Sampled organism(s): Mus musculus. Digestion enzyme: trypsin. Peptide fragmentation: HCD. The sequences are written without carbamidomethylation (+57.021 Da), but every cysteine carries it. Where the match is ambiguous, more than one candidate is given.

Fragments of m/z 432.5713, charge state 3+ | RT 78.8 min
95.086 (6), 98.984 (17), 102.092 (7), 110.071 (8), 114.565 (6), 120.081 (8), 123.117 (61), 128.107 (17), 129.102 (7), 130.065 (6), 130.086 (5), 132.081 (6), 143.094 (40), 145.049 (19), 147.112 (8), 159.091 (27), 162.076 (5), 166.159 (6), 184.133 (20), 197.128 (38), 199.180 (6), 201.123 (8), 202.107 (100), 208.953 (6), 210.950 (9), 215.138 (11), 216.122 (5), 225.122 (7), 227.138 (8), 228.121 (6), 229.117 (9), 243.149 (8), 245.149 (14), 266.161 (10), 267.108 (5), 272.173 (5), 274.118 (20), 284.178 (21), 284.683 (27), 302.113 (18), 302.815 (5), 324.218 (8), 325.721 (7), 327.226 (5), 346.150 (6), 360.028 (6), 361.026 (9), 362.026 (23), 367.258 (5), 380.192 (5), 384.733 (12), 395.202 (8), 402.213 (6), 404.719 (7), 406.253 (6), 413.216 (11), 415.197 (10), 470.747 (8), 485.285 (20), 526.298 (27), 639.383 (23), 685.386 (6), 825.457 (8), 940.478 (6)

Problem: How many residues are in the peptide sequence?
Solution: Length: 10 residues.

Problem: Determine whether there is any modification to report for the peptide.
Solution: No modification to report.

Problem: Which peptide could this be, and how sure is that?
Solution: ELIDWLIEHK
Match probability: 99%

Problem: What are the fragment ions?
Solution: 110.071 (imm(H)) | 129.102 (y1-H2O) | 130.086 (y1-NH3) | 147.112 (y1) | 159.091 (imm(W)) | 215.138 (a2) | 225.122 (b2-H2O) | 266.161 (y2-H2O) | 395.202 (y3-H2O) | 404.719 (y6-NH3(2+)) | 413.216 (y3) | 470.747 (y7(2+)) | 526.298 (y4) | 639.383 (y5) | 825.457 (y6) | 940.478 (y7)

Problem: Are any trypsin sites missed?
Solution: No missed sites.